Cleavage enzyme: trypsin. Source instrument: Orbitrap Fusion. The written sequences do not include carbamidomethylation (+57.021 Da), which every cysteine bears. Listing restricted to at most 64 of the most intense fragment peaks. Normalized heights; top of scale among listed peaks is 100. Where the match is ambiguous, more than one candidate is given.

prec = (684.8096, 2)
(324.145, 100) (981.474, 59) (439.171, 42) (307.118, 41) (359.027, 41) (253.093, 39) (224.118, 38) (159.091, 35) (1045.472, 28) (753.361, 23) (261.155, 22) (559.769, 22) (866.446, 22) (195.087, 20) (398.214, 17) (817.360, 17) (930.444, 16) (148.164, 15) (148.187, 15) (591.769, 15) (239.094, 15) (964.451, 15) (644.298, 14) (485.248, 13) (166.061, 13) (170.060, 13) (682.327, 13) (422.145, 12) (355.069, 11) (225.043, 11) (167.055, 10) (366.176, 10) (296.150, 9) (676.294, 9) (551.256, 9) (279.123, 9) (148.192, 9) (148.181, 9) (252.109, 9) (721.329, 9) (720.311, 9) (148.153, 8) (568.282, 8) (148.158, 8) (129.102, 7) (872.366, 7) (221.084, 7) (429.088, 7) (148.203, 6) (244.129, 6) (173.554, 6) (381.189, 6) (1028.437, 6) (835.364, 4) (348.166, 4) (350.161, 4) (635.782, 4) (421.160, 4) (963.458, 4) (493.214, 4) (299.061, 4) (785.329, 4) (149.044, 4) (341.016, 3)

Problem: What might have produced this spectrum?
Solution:
#1 WHDIANM[+15.9949]SHNK - almost certain

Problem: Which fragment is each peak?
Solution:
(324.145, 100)[b2] (981.474, 59)[y9-64] (439.171, 42)[b3] (307.118, 41)[?] (359.027, 41)[?] (253.093, 39)[?] (224.118, 38)[?] (159.091, 35)[imm. W] (1045.472, 28)[y9] (753.361, 23)[y7-64] (261.155, 22)[y2] (559.769, 22)[y10-64^2+] (866.446, 22)[y8-64] (195.087, 20)[?] (398.214, 17)[y3] (817.360, 17)[y7] (930.444, 16)[y8] (148.164, 15)[?] (148.187, 15)[?] (591.769, 15)[y10^2+] (239.094, 15)[?] (964.451, 15)[?] (644.298, 14)[?] (485.248, 13)[y4] (166.061, 13)[?] (170.060, 13)[?] (682.327, 13)[y6-64] (422.145, 12)[?] (355.069, 11)[?] (225.043, 11)[?] (167.055, 10)[?] (366.176, 10)[HDI internal] (296.150, 9)[a2] (676.294, 9)[prec-17^2+] (551.256, 9)[?] (279.123, 9)[?] (148.192, 9)[?] (148.181, 9)[?] (252.109, 9)[?] (721.329, 9)[?] (720.311, 9)[b6-17] (148.153, 8)[?] (568.282, 8)[y5-64] (148.158, 8)[?] (129.102, 7)[y1-18] (872.366, 7)[?] (221.084, 7)[?] (429.088, 7)[?] (148.203, 6)[?] (244.129, 6)[y2-17] (173.554, 6)[?] (381.189, 6)[y3-17] (1028.437, 6)[y9-17] (835.364, 4)[?] (348.166, 4)[?] (350.161, 4)[?] (635.782, 4)[?] (421.160, 4)[b3-18] (963.458, 4)[?] (493.214, 4)[?] (299.061, 4)[?] (785.329, 4)[?] (149.044, 4)[?] (341.016, 3)[?]

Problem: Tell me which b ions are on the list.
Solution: b2 and b3.

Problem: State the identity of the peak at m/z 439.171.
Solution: It is b3 at m/z 439.171: the first 3 residues (WHD), charge 1+.

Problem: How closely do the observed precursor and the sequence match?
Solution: Calculated m/z 684.8093 implies an error of +0.4 ppm.